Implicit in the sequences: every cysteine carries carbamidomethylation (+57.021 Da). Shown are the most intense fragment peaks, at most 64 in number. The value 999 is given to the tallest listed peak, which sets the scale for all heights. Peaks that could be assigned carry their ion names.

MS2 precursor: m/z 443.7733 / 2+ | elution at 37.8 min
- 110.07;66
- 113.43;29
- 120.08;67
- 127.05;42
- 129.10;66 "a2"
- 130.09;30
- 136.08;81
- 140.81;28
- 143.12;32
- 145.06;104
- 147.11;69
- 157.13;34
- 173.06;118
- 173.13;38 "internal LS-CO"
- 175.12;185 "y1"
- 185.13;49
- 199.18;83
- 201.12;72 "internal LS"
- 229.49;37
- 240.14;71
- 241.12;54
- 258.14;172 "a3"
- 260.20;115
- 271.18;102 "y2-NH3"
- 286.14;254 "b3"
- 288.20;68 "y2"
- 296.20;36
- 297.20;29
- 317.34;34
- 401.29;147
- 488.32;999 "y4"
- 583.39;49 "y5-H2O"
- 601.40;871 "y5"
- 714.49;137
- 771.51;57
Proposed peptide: GVEILSLR [likely, 70%]; or EKVELIR [long shot, 10%]; or another sequence or form [long shot, 20%]
Neutral mass: 885.532 Da

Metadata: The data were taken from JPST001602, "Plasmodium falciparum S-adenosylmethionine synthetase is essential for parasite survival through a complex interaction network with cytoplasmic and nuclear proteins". Conditions of this sample: organism: Plasmodium falciparum; strain: NF54; extract: streptavidin pull-down of biotinylated proteins; method: nanoLC-MS/MS Orbitrap Exploris 480 DDA positive mode. Proteolysis was carried out with trypsin. Fragmentation was done with HCD.